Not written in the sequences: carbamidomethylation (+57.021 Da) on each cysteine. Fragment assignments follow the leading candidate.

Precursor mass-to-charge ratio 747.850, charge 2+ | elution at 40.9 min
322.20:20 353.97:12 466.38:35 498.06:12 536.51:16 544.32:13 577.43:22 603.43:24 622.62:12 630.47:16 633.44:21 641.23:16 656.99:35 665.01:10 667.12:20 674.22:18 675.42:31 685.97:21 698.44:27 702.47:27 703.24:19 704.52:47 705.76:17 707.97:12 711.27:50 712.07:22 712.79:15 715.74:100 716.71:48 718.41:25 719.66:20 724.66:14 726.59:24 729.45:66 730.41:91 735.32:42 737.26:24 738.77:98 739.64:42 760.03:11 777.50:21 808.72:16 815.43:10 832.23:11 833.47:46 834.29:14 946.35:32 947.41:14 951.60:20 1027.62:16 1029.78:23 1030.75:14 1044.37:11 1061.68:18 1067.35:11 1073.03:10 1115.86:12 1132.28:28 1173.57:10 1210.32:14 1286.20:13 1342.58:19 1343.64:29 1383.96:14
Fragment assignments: [(466.38, "y4"), (603.43, "y5"), (718.41, "y6"), (833.47, "y7"), (946.35, "y8"), (777.50, "b6"), (1342.58, "b11"), (815.43, "y7-18"), (738.77, "parent-18(2+)"), (834.29, "y7 isotope"), (947.41, "y8 isotope")]
Match: FSQWLDDHPSEK(+6.02) (very high, 99%)
Modified residues: a heavy SILAC label on K12 | Calculated monoisotopic mass: 1493.6882 Da | Matched intensity: 21% | Bonds covered: 6 of 11 | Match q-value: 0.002 | Organism: Mus musculus | Order taken from the database: F1-W4, P9-E11

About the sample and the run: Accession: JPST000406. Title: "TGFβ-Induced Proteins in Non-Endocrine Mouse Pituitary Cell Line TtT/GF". Sampled organism(s): Mus musculus. The sample was digested using trypsin. Which instrument? LTQ Orbitrap. Fragment masses are of low resolution, good to about 0.5 m/z.